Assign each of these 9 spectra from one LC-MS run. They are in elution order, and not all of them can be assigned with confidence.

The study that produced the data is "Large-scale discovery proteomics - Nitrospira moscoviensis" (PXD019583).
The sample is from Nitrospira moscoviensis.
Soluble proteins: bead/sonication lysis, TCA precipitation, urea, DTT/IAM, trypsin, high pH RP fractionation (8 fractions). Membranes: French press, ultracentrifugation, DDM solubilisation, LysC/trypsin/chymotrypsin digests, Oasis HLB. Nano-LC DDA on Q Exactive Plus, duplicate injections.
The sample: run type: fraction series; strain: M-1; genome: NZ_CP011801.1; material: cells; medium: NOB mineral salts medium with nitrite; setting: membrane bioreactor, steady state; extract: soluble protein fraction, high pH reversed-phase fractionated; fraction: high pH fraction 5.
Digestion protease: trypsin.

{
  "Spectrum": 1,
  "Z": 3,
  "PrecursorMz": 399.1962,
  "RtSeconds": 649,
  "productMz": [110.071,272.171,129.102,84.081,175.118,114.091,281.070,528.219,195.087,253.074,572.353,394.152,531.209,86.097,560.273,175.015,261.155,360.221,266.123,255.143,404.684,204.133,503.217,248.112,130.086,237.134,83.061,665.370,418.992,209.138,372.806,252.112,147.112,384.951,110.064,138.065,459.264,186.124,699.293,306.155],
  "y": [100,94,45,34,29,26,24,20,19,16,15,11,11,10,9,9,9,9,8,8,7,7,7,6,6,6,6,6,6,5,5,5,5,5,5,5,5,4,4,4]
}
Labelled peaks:
ion	m/z
y1	147.112
y2	204.133
y3	261.155
y4	360.221
y7	665.370
b2	281.070
b3	394.152
b4	531.209
b6	699.293
y1-H2O	129.102
y1-NH3	130.086
y2-H2O	186.124
a2	253.074
a4	503.217
internal HPA	306.155
imm. K-NH3	84.081
imm. L/I	86.097
imm. H	110.071
ID: C[Pyro-carbamidomethyl]HLHPAHVGGK
Match probability: 75%

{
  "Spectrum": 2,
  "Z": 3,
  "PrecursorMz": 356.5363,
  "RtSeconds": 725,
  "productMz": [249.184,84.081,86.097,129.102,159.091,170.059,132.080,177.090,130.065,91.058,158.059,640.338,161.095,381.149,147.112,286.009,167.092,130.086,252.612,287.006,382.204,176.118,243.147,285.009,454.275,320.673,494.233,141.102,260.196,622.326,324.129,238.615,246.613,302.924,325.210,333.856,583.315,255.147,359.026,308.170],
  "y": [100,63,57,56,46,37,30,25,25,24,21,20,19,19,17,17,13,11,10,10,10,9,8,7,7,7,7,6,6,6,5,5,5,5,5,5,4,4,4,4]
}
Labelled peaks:
ion	m/z
y1	147.112
y2	260.196
y3	454.275
y4	583.315
y5	640.338
y5 2+	320.673
b4 2+	243.147
y1-H2O	129.102
y1-NH3	130.086
y5-H2O	622.326
internal GEH[Carbamidomethyl]	381.149
internal GEH[Carbamidomethyl]I	494.233
imm. K-NH3	84.081
imm. L/I	86.097
imm. W	159.091
ID: WLKGEH[Carbamidomethyl]IK
Match probability: 75%

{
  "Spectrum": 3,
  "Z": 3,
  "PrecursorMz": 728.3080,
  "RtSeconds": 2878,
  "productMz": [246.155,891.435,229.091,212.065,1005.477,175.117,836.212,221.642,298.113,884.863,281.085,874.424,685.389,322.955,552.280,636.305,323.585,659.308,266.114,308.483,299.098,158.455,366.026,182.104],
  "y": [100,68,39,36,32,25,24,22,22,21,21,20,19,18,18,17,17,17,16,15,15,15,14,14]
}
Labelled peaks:
ion	m/z
y1	175.117
y2	246.155
y6	636.305
y9	891.435
y10	1005.477
b2	229.091
b2-NH3	212.065
b3-H2O	298.113
b3-NH3	299.098
ID: NNSVSC[Carbamidomethyl]AFC[Carbamidomethyl]HNPGTGFADAR as its M+1 isotope
Match probability: 90%
Share of listed intensity explained: 57%
Backbone bonds with an ion: 6 of 19

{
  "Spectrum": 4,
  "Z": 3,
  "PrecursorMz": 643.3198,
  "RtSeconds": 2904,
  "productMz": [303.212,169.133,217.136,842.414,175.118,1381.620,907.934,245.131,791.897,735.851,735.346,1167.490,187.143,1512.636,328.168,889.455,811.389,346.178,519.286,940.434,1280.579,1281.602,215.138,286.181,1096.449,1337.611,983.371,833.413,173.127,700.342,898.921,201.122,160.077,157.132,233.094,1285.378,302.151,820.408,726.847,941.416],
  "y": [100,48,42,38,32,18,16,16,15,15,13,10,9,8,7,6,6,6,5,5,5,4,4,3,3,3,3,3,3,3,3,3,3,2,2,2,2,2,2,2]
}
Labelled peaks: no assignments
ID: no confident match

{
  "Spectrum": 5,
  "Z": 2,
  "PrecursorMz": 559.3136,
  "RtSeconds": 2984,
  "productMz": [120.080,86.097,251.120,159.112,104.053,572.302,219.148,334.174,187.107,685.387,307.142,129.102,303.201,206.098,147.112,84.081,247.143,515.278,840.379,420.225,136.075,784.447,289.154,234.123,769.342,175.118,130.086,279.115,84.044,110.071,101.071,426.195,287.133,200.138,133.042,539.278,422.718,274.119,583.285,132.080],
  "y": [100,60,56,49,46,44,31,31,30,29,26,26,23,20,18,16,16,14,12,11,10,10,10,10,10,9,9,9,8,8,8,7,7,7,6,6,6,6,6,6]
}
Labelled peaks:
ion	m/z
y1	147.112
y2	303.201
y4	515.278
y5	572.302
y6	685.387
y7	784.447
b2	187.107
b3	334.174
y1-H2O	129.102
y1-NH3	130.086
a2	159.112
internal VF-CO	219.148
internal VF	247.143
internal GPDK[Formyl]	426.195
imm. K-NH3	84.081
imm. L/I	86.097
imm. F	120.080
ID: SVFVIGPDK[Formyl]K
Match probability: 90%
Share of listed intensity explained: 63%
Backbone bonds with an ion: 7 of 9

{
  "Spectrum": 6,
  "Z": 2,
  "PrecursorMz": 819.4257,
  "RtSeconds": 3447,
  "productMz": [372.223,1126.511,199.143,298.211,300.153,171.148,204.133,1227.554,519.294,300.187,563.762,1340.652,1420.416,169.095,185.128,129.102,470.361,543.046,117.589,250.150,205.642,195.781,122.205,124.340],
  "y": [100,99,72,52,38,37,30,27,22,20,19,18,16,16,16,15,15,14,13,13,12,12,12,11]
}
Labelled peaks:
ion	m/z
y9	1126.511
y9 2+	563.762
y10	1227.554
y11	1340.652
b2	199.143
b3	298.211
a2	171.148
ID: VVVITP[Oxidation]EYNPTAYR
Match probability: 20%
Runners-up: VVVITPEYNP[Oxidation]TAYR, probability 15%
The fragments leave the site open.

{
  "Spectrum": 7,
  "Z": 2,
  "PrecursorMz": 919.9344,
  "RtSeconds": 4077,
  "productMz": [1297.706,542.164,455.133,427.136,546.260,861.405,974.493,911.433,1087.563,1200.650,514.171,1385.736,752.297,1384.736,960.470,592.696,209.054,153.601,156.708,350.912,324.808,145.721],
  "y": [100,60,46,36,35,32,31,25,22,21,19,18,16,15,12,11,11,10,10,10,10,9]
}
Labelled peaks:
ion	m/z
y5	546.260
y8	861.405
y9	974.493
y10	1087.563
y11	1200.650
y12	1297.706
y13	1384.736
b4	455.133
b5	542.164
b7	752.297
b9-H2O	960.470
a4	427.136
a5	514.171
precursor-NH3 2+	911.433
y13 13C	1385.736
ID: C[Pyro-carbamidomethyl]SSHSPLLISIDQEGGR
Match probability: 35%

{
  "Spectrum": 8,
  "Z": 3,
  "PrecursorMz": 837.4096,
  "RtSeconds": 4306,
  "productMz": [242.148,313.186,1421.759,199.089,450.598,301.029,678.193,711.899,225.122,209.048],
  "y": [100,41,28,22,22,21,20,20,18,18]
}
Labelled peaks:
ion	m/z
y14	1421.759
b2	242.148
b3	313.186
b2-NH3	225.122
ID: LQALN[Deamidated]GDGGM[Oxidation]DPSLVNAGHALDLSK
Match probability: 55%

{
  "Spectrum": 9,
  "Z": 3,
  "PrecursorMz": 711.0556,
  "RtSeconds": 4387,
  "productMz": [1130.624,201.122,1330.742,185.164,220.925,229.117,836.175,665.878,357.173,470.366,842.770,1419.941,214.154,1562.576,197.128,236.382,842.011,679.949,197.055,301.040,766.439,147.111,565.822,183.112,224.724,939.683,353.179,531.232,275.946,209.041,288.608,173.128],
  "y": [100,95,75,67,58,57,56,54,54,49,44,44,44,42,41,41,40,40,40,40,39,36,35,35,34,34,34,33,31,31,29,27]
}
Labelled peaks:
ion	m/z
y1	147.111
y10	1130.624
y10 2+	565.822
y12	1330.742
y12 2+	665.878
b2	229.117
b3	357.173
a2	201.122
ID: VEQLETVTVGQIERPFGVK as its M+2 isotope
Match probability: 85%
Share of listed intensity explained: 34%
Backbone bonds with an ion: 5 of 18